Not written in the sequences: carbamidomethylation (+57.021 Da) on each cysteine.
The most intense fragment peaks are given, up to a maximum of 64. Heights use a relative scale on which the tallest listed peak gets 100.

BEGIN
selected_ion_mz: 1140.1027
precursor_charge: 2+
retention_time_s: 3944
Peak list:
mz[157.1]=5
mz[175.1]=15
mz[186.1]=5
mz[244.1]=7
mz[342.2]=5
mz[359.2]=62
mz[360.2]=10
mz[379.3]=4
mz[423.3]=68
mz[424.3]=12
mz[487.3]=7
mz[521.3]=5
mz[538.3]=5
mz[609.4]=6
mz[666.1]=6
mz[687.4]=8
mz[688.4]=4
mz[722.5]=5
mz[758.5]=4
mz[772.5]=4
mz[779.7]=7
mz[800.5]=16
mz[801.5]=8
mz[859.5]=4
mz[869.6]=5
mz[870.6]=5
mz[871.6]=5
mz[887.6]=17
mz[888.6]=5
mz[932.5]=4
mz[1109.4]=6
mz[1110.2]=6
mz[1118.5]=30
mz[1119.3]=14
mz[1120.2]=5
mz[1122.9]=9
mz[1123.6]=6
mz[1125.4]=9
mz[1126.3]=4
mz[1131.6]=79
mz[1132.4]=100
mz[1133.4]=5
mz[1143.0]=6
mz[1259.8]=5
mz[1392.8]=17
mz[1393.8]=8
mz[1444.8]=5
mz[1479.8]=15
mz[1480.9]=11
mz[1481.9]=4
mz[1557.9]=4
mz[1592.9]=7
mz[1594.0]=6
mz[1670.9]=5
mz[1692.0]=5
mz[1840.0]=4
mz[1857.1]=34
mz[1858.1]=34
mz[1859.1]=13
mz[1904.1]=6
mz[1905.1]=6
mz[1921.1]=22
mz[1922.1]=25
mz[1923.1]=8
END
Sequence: RSDQTVISPFQANLIADTFR (confidence 99%)
Chemical formula: C100H159N29O32
Cleavages seen: 15 of 19
Source protein: RNA-editing substrate-binding complex 8 protein HEAT repeats domain-containing protein (Tb10.6k15.0150, Q389W4)
Position in protein: 74-93
Protein's organism: Trypanosoma brucei
Precursor neutral mass: 2278.191 Da
Annotated peaks:
y1-H2O: 157.1
y1: 175.1
b2: 244.1
b3-NH3: 342.2
b3: 359.2
b3 iso1: 360.2
y3: 423.3
y3 iso1: 424.3
b4: 487.3
y4-NH3: 521.3
y4: 538.3
y5: 609.4
b12++: 666.1
b6: 687.4
b6 iso1: 688.4
y6: 722.5
a7: 772.5
b7: 800.5
b7 iso1: 801.5
a8: 859.5
b8-H2O: 869.6
b8: 887.6
b8 iso1: 888.6
y8-NH3: 932.5
b11: 1259.8
y12: 1392.8
y12 iso1: 1393.8
b13: 1444.8
y13: 1479.8
y13 iso1: 1480.9
b14: 1557.9
y14: 1592.9
y14 iso1: 1594.0
b15: 1670.9
y15: 1692.0
b17-NH3: 1840.0
b17: 1857.1
b17 iso1: 1858.1
y17-NH3: 1904.1
y17-NH3 iso1: 1905.1
y17: 1921.1
y17 iso1: 1922.1

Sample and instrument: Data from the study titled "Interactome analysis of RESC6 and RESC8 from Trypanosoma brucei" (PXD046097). The biological source of the sample is Trypanosoma brucei. Sample details: strain: procyclic form 29-13; material: mitochondrial extract; extract: streptavidin pulldown of biotinylated proteins; genotype: RESC8-TurboID, RESC14 RNAi. Protein digestion was performed with trypsin. Peptides were fragmented with HCD and the spectra were recorded on Orbitrap Fusion Lumos. The fragment scans are low resolution (about ±0.5 m/z).